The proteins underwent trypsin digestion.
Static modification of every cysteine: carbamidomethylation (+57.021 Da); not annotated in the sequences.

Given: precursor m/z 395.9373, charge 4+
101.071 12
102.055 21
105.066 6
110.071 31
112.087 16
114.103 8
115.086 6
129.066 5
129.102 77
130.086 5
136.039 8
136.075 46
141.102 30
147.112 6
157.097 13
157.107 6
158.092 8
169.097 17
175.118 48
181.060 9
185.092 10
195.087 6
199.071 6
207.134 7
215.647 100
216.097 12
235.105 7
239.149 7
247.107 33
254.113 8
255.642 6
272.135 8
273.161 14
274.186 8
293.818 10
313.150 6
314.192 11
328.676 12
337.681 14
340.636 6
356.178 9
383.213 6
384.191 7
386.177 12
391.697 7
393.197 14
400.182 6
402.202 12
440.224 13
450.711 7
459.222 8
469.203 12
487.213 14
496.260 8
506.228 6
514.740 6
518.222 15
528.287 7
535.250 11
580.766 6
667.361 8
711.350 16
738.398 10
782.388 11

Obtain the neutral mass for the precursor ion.
1579.720 Da, obtained as 4 × (m/z − 1.00728).

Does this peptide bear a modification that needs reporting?
No modification to report.

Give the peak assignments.
175.118 (y1) | 215.647 (y3++) | 273.161 (y4++) | 337.681 (y5++) | 402.202 (y6++) | 459.222 (y7++) | 580.766 (y9++) | 157.107 (y1-H2O) | 158.092 (y1-NH3) | 314.192 (y2-NH3) | 207.134 (y3-NH3++) | 528.287 (y4-NH3) | 328.676 (y5-H2O++) | 393.197 (y6-H2O++) | 450.711 (y7-NH3++) | 514.740 (y8-NH3++) | 518.222 (b4-H2O) | 102.055 (a1) | 535.250 (int(YKDQ)) | 101.071 (immonium Q) | 112.087 (immonium R-NH3) | 136.075 (immonium Y)

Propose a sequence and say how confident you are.
EYKDQNEEDVRR
Est. probability: 0.99

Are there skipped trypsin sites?
The number of missed sites is 2: after K3 and R11.

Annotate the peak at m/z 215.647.
The identity of the m/z 215.647 peak is y3++: the last 3 residues (VRR), charge 2+.

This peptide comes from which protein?
Cathepsin S (Ctss, A0ABK0LWY8), residues 47 to 58.

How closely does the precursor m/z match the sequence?
Taking 395.9379 as the calculated m/z, the error equals -1.6 ppm.